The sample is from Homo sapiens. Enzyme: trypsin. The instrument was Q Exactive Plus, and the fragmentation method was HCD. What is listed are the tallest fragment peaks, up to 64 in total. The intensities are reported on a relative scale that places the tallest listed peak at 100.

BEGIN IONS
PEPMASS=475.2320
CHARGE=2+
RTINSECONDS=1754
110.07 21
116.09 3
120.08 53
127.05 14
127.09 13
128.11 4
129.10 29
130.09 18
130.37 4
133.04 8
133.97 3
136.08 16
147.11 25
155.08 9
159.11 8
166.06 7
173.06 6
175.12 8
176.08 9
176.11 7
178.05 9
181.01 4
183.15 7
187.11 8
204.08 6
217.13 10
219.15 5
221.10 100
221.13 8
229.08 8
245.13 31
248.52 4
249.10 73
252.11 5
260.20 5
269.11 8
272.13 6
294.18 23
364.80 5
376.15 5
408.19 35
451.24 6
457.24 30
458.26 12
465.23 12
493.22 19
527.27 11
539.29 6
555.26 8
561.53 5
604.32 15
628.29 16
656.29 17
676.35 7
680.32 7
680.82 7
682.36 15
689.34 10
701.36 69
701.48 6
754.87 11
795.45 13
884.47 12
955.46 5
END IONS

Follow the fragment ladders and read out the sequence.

In neutral form, the 2+ precursor at m/z 475.2320 has a mass of 948.449 Da.

Stepping through the y ions from the C-terminus, beginning from water plus a proton (19.018):
y1 147.11: +128.09 = K
y2 294.18: +147.07 = F
y3 457.24: +163.06 = Y
y4 604.32: +147.08 = F
y5 701.36: +97.04 = P
What remains between the final y ion and the whole peptide (MH+)? 248.10 = maybe F + T, or M(+15.99) + T; order not shown

We read the b series from the N-terminus, starting from a proton (1.007):
b2 249.10: +248.09 = maybe M(+15.99) + T; order not shown
b4 493.22: +244.12 = maybe F + P, or L/I + M; order not shown
b5 656.29: +163.07 = Y
Last b -> MH+ - H2O (whole peptide): 275.16 = maybe F + K; order not shown

The steps fix {248.09}PFYFK, where a mass stands for residues that they leave open.

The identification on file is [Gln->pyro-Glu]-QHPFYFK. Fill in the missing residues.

- [Gln->pyro-Glu]-QH: calculated 248.091, observed 248.09
The peptide's calculated mass is 948.449 Da.

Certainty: secure
Peak labels:
| m/z | ion |
|---|---|
| 147.11 | y1 |
| 294.18 | y2 |
| 457.24 | y3 |
| 604.32 | y4 |
| 701.36 | y5 |
| 249.10 | b2 |
| 493.22 | b4 |
| 656.29 | b5 |
| 129.10 | y1-H2O |
| 130.09 | y1-NH3 |
| 221.10 | a2 |
| 628.29 | a5 |
| 217.13 | int PF-CO |
| 245.13 | int PF |
| 408.19 | int PFY |
| 555.26 | int PFYF |
| 110.07 | immonium H |
| 120.08 | immonium F |
| 136.08 | immonium Y |